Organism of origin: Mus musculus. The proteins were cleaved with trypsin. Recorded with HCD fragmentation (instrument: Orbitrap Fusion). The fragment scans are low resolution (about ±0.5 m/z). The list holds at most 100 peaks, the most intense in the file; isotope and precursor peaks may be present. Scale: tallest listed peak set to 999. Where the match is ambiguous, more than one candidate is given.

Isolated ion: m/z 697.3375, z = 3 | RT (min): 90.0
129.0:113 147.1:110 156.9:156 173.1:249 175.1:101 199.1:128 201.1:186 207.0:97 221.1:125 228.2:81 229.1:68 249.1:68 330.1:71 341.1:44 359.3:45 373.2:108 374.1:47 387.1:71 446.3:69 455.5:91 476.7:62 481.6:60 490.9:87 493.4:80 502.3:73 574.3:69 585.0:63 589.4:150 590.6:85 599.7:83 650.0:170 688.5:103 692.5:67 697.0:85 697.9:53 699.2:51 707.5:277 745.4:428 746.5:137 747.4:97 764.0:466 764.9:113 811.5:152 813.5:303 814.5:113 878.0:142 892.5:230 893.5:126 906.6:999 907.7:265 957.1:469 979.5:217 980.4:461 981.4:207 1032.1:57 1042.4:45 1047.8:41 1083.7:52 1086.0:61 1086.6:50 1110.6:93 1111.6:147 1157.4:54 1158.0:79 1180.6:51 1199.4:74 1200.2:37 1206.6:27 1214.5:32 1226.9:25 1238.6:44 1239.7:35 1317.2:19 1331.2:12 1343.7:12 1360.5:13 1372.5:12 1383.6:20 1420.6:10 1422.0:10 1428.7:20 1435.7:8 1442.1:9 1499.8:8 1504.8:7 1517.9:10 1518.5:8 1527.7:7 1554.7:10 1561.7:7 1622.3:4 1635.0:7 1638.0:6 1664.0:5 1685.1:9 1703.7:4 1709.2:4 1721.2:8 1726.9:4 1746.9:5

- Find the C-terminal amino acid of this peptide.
  K, lysine.

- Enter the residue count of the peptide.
  Residues: 19.

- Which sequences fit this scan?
  TSRNDFMGAMSFGVSELLK - almost certain, 99%

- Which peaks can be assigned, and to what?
  129.0 [y(1)-H2O]; 147.1 [y(1)]; 173.1 [b(3)++]; 221.1 [b(4)-H2O++]; 373.2 [y(3) or y(7)++]; 455.5 [b(8)++]; 502.3 [y(4)]; 574.3 [b(5)]; 589.4 [y(5)]; 599.7 [b(11)++]; 688.5 [y(6)]; 745.4 [y(7)]; 746.5 [y(7) iso1]; 892.5 [y(8)]; 893.5 [y(8) iso1]; 979.5 [y(9)]; 980.4 [b(9)]; 981.4 [b(9) iso1]; 1110.6 [y(10)]; 1111.6 [b(10)]; 1180.6 [b(11)-H2O]; 1238.6 [y(12)]; 1239.7 [y(12) iso1]

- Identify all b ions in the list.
  b3, b5, b8, b9, b10 and b11.

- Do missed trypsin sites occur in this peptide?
  1 missed: after R3.

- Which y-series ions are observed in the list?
  y1, y4, y5, y6, y7, y8, y9, y10 and y12.

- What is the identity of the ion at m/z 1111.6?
  It is b(10) at m/z 1111.6: the first 10 residues (TSRNDFMGAM), charge 1+.